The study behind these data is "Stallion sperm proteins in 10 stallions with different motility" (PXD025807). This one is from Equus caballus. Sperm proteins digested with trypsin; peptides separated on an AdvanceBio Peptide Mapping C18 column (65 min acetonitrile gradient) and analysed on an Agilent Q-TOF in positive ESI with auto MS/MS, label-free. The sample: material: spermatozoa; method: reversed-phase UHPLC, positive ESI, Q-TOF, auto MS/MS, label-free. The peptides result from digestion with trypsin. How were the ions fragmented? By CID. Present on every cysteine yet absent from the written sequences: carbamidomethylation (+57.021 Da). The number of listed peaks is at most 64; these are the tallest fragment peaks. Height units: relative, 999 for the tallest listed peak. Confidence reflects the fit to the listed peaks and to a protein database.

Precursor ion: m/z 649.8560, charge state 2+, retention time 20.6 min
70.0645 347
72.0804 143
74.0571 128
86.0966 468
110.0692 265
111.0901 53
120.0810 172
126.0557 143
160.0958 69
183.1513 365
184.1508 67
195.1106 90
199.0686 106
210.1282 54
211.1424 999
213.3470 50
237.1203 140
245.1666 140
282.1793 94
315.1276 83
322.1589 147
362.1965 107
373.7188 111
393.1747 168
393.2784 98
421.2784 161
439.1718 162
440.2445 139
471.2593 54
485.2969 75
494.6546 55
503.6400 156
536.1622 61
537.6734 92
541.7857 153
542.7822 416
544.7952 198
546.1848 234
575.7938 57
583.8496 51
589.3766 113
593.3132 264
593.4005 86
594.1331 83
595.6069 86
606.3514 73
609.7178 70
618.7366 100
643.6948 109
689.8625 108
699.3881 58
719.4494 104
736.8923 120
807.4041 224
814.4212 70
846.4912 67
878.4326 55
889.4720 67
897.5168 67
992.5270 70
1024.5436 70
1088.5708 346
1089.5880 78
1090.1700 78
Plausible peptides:
* LPPLANLSMSQK	99%
Elemental formula: C57H99N15O17S
Monoisotopic mass: 1297.7064 Da
Mass error: -6.9 ppm
Explained intensity: 43%
Bond coverage: 8 of 11
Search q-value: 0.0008
Observed mass: 1297.697 Da
Order not shown by the fragments: P3-L4, S8-M9, Q11-K12
Fragment matches:
70.0645,Imm-P
86.0966,Imm-L/I
183.1513,a2+
195.1106,internal PP
211.1424,b2+
282.1793,internal PLA
362.1965,y3+
421.2784,b4+
544.7952,y10++
593.3132,y11++
606.3514,b6+
719.4494,b7+
807.4041,y7+
878.4326,y8+
1024.5436,b10+
1088.5708,y10+